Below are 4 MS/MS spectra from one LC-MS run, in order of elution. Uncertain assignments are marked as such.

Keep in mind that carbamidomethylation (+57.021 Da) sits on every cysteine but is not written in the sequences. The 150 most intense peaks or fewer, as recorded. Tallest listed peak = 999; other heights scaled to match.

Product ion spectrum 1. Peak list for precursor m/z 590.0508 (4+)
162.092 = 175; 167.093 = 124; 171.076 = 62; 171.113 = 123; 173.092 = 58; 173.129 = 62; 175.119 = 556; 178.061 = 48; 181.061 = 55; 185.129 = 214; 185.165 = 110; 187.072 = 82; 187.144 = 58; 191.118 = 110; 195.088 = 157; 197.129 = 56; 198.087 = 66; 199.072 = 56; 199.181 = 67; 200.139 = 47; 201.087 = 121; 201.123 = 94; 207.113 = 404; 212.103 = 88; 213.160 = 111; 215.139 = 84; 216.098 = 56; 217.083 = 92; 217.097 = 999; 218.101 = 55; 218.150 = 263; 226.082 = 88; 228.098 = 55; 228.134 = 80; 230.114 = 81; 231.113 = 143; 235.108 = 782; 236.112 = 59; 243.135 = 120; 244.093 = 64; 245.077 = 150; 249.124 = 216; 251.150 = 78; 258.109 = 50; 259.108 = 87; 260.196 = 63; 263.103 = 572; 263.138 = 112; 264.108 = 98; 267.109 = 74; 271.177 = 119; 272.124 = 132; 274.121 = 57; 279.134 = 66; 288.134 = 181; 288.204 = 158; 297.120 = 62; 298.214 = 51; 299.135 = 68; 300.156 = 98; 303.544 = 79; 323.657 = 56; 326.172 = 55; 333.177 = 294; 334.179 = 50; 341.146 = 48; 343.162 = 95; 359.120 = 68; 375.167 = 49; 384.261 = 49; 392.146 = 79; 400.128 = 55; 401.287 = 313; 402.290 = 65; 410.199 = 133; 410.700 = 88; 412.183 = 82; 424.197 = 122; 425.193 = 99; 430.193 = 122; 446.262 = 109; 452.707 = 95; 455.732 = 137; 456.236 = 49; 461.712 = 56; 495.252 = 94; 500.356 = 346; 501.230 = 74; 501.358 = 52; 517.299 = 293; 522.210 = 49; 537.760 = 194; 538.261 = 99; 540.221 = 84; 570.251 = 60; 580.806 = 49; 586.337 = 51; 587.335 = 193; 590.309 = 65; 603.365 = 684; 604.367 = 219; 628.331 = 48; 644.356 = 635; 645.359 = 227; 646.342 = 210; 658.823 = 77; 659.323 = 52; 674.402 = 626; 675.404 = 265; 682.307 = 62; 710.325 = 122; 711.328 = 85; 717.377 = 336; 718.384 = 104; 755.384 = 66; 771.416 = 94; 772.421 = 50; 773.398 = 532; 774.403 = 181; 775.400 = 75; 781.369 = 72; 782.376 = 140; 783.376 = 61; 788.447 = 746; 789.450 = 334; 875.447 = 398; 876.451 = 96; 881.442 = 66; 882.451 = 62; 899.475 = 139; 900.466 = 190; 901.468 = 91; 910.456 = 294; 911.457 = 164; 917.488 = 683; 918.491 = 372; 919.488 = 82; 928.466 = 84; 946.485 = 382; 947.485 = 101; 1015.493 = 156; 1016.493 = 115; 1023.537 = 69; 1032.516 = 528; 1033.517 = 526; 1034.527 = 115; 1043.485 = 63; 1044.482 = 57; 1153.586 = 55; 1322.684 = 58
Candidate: EFGHSLGHGIGLEIHEGPMLAR
Estimated confidence: high, 90%
Precursor mass error: -0.2 ppm
Annotation: 644.356 y6, 175.119 y1, 773.398 y7, 1032.516 y20-NH3^2+, 910.456 y8, 645.359 y6 isotope, 249.124 a2, 537.760 b11-H2O^2+, 587.335 y5, 774.403 y7 isotope, 911.457 y8 isotope, 455.732 y8^2+, 710.325 b7-H2O, 424.197 b8-H2O^2+, 538.261 b11-H2O^2+ isotope, 300.156 internal-GLE, 452.707 b9-H2O^2+, 259.108 b2-H2O, 711.328 b7-H2O isotope, 540.221 b5-H2O, 228.134 internal-GIG, 658.823 b13-H2O^2+, 775.400 y7 2nd isotope, 1023.537 y9, 755.384 y7-H2O, 1322.684 y12, 461.712 b9^2+, 659.323 b13-H2O^2+ isotope, 456.236 y8^2+ isotope
Another precursor seems to contribute: FSASAAEAIDAK (2+), giving 218.150 y2, 235.108 b2, 333.177 y3, 446.262 y4, 517.299 y5, 646.342 y6, 717.377 y7, 875.447 y9, 946.485 y10, 1033.517 y11

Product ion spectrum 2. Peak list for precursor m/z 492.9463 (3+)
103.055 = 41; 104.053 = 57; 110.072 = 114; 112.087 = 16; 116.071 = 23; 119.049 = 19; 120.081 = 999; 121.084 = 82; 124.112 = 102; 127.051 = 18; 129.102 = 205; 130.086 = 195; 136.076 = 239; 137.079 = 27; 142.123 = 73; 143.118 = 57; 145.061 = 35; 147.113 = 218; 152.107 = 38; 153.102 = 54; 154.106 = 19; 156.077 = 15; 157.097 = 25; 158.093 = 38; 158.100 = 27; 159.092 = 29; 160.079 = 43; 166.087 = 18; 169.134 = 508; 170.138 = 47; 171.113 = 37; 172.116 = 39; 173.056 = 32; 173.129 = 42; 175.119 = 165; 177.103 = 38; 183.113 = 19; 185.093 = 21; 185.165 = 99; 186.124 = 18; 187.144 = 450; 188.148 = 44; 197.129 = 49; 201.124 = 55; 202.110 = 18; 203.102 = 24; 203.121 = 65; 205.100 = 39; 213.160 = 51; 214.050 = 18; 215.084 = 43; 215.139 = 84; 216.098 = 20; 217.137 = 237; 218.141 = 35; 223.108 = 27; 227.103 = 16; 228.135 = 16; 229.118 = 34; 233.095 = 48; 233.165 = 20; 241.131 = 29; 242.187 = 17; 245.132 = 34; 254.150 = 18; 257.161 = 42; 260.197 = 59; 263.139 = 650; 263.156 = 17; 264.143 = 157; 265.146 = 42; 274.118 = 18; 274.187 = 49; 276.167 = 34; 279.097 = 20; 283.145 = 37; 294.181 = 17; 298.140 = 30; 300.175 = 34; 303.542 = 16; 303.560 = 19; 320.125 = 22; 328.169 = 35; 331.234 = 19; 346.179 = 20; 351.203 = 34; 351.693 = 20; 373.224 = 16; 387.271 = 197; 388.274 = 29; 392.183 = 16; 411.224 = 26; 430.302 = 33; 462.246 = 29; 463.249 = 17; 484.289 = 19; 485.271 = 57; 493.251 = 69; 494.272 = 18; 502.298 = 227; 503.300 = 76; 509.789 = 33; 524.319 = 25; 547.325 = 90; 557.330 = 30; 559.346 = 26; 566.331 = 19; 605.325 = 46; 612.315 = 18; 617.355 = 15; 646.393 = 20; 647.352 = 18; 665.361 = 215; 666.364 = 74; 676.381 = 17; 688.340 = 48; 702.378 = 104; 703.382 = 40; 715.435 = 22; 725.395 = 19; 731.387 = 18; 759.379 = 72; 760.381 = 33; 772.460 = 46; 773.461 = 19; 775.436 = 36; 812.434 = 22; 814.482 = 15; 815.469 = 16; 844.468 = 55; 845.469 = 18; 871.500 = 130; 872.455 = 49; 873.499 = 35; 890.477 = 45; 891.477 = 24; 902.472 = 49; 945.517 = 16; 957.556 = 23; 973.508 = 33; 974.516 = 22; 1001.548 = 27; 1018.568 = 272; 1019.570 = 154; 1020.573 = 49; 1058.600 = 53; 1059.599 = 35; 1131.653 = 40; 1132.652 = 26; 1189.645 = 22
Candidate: IMTIFGTRPEAIK
Estimated confidence: very high, 99%
Precursor mass error: +0.0 ppm
Annotation: 120.081 F immonium, 1018.568 y9, 217.137 a2, 147.113 y1, 129.102 y1-H2O, 130.086 y1-NH3, 1019.570 y9 isotope, 871.500 y8, 121.084 F immonium isotope, 493.251 internal-MTIF, 260.197 y2, 104.053 M immonium, 1020.573 y9 2nd isotope, 1131.653 y10, 328.169 b3-H2O, 218.141 a2 isotope, 245.132 b2, 509.789 y9^2+, 298.140 internal-PEA, 557.330 y5, 462.246 internal-FGTR, 1001.548 y9-NH3, 1132.652 y10 isotope, 411.224 internal-PEAI, 346.179 b3, 331.234 y3, 566.331 y10^2+, 463.249 internal-FGTR isotope, 242.187 y2-H2O, 112.087 R-NH3 immonium, 814.482 y7

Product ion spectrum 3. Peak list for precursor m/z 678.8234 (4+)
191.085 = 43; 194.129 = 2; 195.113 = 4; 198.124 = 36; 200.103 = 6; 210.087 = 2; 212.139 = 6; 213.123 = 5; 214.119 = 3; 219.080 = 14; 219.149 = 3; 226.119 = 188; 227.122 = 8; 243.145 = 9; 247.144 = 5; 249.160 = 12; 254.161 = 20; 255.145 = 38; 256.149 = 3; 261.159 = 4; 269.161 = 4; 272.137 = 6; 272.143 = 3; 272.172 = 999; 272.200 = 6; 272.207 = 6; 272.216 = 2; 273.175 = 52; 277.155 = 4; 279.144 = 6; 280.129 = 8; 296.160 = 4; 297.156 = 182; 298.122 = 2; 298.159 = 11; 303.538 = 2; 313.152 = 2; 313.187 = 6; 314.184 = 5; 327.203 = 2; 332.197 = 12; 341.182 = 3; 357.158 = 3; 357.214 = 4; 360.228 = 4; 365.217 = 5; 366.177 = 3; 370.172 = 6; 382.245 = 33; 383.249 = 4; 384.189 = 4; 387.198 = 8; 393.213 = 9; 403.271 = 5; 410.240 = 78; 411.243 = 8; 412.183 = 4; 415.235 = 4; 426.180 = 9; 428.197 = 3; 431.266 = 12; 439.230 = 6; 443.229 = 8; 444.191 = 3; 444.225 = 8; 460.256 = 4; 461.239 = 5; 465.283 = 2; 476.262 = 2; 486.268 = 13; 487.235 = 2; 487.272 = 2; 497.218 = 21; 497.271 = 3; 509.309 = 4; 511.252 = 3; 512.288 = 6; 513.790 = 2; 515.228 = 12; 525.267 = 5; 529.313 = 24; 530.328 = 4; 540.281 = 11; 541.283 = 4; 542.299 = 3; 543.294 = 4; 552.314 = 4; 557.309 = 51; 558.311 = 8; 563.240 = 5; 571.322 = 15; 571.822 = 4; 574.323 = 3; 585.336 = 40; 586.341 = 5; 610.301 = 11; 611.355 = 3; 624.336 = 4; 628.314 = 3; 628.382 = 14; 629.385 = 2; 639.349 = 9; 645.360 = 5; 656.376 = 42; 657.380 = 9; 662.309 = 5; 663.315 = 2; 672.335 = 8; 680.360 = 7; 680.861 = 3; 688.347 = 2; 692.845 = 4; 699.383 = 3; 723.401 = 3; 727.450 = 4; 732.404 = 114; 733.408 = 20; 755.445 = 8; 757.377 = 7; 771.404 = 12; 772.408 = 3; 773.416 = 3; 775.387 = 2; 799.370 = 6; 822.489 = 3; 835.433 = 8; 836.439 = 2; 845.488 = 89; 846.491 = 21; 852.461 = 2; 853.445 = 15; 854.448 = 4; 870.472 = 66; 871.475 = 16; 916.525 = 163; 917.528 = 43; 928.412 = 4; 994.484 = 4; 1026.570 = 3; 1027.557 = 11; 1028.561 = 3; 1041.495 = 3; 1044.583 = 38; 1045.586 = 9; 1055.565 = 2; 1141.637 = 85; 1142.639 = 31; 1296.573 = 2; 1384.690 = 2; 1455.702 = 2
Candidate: YLVGNDDETHISEVVLEHVESGDR
Estimated confidence: low, 60%
Annotation: 853.445 y15^2+, 249.160 a2, 799.370 y7, 272.137 y2-H2O, 563.240 y5, 662.309 b6, 928.412 y8, 277.155 b2, 415.235 b4-H2O, 1041.495 y9, 1455.702 y13, 663.315 b6 isotope

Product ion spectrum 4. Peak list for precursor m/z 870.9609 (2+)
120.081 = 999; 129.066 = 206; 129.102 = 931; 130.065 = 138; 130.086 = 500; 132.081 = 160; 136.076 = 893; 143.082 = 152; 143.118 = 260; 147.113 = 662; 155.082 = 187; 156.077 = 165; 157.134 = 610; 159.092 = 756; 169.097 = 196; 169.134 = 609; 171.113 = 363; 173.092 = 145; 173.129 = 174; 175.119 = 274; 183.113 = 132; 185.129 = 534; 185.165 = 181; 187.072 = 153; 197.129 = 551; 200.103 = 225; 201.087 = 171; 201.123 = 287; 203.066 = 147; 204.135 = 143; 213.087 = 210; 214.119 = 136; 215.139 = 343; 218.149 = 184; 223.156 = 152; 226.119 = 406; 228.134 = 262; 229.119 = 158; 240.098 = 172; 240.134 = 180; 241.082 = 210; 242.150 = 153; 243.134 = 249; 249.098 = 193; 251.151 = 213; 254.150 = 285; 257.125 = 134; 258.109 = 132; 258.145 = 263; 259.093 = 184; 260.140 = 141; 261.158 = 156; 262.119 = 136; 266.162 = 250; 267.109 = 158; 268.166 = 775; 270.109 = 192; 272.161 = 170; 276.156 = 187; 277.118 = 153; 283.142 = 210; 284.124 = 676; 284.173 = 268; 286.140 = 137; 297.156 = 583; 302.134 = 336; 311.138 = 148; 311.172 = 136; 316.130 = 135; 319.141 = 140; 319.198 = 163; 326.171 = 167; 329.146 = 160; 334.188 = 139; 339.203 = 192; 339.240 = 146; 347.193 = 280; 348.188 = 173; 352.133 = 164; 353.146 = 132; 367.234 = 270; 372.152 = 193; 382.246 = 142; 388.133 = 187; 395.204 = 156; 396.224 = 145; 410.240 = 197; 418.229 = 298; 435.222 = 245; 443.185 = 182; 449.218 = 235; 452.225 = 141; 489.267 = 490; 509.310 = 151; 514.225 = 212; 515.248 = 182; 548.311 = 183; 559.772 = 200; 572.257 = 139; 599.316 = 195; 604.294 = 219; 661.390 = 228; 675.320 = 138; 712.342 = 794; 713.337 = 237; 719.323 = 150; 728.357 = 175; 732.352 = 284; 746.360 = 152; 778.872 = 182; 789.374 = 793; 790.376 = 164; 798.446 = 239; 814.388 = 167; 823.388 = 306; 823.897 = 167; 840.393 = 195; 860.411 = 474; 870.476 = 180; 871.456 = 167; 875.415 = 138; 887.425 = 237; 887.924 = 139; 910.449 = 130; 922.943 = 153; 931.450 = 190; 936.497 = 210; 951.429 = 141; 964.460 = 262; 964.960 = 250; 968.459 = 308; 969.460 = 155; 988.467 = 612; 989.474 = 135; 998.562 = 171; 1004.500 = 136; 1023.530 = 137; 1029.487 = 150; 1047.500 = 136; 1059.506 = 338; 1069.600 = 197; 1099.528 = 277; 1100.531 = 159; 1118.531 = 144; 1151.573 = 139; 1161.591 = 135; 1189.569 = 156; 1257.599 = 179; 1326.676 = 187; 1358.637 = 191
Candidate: DSVLEQASLHLLSSGGK
Estimated confidence: high, 90%
Precursor mass error: +1.1 ppm
Annotation: 129.102 y1-H2O, 284.124 b3-H2O, 147.113 y1, 130.086 y1-NH3, 302.134 b3, 435.222 y5, 798.446 y8, 661.390 y7, 1069.600 y11, 548.311 y6, 348.188 y4, 998.562 y10, 261.158 y3, 203.066 b2, 204.135 y2

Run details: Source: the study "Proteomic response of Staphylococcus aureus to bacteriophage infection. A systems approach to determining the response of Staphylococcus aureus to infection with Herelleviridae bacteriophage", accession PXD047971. The sample was obtained from Staphylococcus aureus. The study asks how a phage-resistant clinical Staphylococcus aureus strain of sequence type 239 responds to infection with a Herelleviridae phage. Exponential cultures were either infected with phage vB_SauM-515A1 at MOI 10 or left uninfected for 30 min, in three biological replicates, and analysed by proteomics alongside transcriptomics. Cells were lysed with lysostaphin and deoxycholate, reduced with TCEP, alkylated with chloroacetamide, precipitated with chloroform-methanol, digested with trypsin and desalted on C18. Analysis was by nanoLC reversed-phase C18 on a Q Exactive HF-X with nano-ESI. Recorded for this sample: strain: SA191REV (sequence type 239); material: cells; medium: LB. The proteins were cleaved with trypsin.